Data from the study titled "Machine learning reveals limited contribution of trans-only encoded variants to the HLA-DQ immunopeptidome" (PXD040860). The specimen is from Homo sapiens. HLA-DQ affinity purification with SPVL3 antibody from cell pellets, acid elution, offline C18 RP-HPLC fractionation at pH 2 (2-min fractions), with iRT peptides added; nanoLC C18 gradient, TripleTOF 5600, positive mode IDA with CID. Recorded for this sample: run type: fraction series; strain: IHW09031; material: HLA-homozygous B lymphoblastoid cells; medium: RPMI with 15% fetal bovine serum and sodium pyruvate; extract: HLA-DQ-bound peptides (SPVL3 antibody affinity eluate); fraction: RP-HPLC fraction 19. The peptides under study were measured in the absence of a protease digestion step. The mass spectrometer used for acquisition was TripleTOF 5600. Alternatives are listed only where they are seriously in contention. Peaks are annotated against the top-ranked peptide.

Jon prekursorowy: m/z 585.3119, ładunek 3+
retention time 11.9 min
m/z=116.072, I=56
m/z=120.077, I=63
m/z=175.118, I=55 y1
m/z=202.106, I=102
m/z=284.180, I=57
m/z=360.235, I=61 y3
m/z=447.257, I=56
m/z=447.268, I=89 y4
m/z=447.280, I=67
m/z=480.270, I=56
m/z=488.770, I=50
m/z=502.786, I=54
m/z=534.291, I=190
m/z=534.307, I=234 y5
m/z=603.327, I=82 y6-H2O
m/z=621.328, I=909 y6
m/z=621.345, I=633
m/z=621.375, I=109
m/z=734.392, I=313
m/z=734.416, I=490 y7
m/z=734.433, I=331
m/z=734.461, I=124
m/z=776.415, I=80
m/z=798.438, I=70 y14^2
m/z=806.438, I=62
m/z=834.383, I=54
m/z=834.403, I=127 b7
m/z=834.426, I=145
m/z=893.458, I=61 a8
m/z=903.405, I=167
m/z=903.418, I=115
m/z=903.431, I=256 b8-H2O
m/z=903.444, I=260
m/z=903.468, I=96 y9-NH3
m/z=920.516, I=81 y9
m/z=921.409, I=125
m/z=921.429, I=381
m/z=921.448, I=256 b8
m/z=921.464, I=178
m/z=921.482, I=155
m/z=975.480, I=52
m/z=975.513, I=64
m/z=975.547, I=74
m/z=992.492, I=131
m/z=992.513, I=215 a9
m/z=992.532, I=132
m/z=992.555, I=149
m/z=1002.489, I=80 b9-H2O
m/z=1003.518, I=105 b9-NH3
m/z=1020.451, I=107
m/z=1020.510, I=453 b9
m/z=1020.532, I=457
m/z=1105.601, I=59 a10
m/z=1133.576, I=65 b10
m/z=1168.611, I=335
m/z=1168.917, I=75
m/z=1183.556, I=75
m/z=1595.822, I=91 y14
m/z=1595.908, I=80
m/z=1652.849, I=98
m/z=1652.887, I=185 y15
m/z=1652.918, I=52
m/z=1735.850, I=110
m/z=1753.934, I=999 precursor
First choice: TGNYRIESVLSSSGKR
Probability: 99%
Lower-ranked matches: none
Chemical formula: C73H124N24O26
Source protein: Ganglioside GM2 activator (GM2A, P17900)
Position in protein: 165-180
Residues whose order the peaks leave open: N3-E7, G14-K15